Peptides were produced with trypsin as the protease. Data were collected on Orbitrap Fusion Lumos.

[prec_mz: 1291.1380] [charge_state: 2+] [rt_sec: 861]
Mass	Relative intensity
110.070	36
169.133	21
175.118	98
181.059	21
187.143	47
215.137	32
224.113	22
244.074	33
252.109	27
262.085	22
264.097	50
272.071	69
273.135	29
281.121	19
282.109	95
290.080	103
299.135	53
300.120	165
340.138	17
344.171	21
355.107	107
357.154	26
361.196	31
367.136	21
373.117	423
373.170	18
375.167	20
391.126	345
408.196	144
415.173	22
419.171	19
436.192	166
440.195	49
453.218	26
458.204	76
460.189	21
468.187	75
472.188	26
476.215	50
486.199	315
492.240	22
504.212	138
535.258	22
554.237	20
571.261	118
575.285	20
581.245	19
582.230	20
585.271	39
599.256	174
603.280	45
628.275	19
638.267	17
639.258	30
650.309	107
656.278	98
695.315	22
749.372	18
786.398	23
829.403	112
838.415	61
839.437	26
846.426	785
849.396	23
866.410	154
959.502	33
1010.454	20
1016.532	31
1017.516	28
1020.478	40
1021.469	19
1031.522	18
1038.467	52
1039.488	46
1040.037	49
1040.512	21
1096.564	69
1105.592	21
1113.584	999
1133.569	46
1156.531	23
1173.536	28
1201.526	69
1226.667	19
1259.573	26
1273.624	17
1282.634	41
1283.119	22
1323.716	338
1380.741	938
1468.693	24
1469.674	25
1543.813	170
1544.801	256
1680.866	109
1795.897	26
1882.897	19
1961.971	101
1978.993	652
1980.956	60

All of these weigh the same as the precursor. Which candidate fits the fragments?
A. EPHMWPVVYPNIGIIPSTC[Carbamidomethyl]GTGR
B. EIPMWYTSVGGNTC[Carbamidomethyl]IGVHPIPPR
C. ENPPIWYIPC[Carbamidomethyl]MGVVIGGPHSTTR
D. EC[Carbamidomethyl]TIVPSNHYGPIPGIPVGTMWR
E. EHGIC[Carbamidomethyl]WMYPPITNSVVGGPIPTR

Chosen: D (EC[Carbamidomethyl]TIVPSNHYGPIPGIPVGTMWR). Matched b and y ions: 2 for A, 1 for B, 2 for C, 22 for D and 1 for E.

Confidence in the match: confident
Annotation:
- 1113.584: y10
- 1380.741: y13
- 846.426: y7
- 1978.993: y18
- 373.117: b3-H2O
- 391.126: b3
- 1323.716: y12
- 486.199: b4-H2O
- 599.256: PSNHY internal
- 1543.813: y14
- 436.192: PSNH internal
- 504.212: b4
- 829.403: y7-NH3
- 1680.866: y15
- 650.309: y5
- 290.080: b2
- 1961.971: y18-NH3
- 175.118: y1
- 656.278: PSNHYG internal
- 272.071: b2-H2O
- 1096.564: y10-NH3
- 1201.526: b10
- 299.135: PSN internal
- 1038.467: b9
- 476.215: a4
- 187.143: TI-CO internal
- 603.280: b5
- 1282.634: prec-NH3++
- 585.271: b5-H2O
- 110.070: imm H
- 959.502: y8
- 215.137: TI internal
- 1016.532: y9
- 361.196: y2
- 1173.536: a10
- 252.109: NH internal
- 1468.693: b13
- 415.173: NHY internal
- 224.113: NH-CO internal
- 262.085: a2
- 492.240: y3
- 344.171: y2-NH3
- 375.167: C[Carbamidomethyl]TI internal
- 575.285: a5
- 419.171: TMW internal
- 1226.667: y11
- 281.121: PSN-H2O internal
- 749.372: y6